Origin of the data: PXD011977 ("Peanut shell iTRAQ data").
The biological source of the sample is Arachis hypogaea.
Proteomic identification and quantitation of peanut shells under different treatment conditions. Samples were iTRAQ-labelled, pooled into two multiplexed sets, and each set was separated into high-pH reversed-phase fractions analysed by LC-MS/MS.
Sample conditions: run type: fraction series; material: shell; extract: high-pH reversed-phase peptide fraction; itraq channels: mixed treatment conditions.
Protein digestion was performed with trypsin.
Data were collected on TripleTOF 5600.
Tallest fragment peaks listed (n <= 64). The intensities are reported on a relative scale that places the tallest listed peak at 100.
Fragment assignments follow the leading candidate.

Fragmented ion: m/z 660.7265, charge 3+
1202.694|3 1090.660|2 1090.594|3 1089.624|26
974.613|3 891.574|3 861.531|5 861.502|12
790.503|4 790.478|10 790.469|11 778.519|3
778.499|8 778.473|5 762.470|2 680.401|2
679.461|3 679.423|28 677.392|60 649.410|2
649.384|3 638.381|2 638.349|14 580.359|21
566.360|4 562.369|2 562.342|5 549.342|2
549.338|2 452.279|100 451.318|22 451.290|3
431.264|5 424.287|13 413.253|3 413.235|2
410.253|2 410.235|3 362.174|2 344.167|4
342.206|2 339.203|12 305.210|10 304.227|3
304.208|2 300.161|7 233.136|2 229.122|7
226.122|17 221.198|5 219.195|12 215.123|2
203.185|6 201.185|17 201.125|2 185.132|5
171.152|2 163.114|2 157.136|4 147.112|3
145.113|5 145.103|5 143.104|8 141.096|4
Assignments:
whole tag	305.210
int. PQI	339.203
a1+	424.287
y1+	451.318
b1+	452.279
b2+	549.338
y2-H2O+	562.342
y2+	580.359
int. PQIALD	638.349
a3+	649.410
b3+	677.392
y3+	679.423
y4+	778.499
b4+	790.478
b5+	861.502
y5+	891.574
b6+	974.613
b7+	1089.624
b8+	1202.694
Best match: (+304.21)-FPQIALDLVVEK(+304.21) - 99%
PTMs: an iTRAQ 8-plex tag on the N-terminus and an iTRAQ 8-plex tag on K12; Elemental formula: C79[13C]14H154N20[15N]2O24; Error: -17.2 ppm; Bond coverage: 11 of 11